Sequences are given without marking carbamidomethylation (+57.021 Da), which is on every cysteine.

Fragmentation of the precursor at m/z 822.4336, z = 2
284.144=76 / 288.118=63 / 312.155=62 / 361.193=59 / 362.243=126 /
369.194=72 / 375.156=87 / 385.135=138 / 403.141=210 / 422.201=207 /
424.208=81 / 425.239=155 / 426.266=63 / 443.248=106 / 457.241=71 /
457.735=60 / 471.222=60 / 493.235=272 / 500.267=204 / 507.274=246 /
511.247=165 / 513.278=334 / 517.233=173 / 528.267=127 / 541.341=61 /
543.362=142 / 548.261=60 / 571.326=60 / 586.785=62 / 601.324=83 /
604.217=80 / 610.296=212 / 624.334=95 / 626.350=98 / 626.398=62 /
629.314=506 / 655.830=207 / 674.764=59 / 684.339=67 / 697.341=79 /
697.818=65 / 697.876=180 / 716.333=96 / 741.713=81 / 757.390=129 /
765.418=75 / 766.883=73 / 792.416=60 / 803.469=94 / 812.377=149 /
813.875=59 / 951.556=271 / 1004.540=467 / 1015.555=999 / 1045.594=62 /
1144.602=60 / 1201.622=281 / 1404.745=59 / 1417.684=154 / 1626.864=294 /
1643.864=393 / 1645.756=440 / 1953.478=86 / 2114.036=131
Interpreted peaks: 1015.555 = y9 | 629.314 = b6 | 1643.864 = parent | 1201.622 = y11 | 951.556 = y9-CH4SO | 500.267 = b5 | 425.239 = b4-H2O | 1417.684 = y13 | 543.362 = y5 | 757.390 = y14-NH3^2+ | 443.248 = b4 | 803.469 = y7 | 601.324 = y11^2+ | 288.118 = internal TGE | 626.398 = y6-CH4SO | 1144.602 = y10
Peptide: LLDTGEPDLM[+15.9949]LAALR
ID confidence: 0.90
Elemental formula: C71H122N18O24S; Monoisotopic mass: 1642.8600 Da; Precursor mass error: -4.5 ppm; Intensity explained: 37%; Backbone bonds with an ion: 6 of 14; Protein: Protein unc-45 homolog A (UNC45A, A0AAA9T3T4); Order taken from the database: D3-T4, P7-D8, L9-M10, L11-R15

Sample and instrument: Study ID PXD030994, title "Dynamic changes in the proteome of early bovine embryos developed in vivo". Origin (species): Bos taurus. Conditions of this sample: strain: Holstein (donor dams); material: pooled embryos; setting: developed in vivo; time: blastocyst. Protease: trypsin. Acquisition instrument: timsTOF Pro.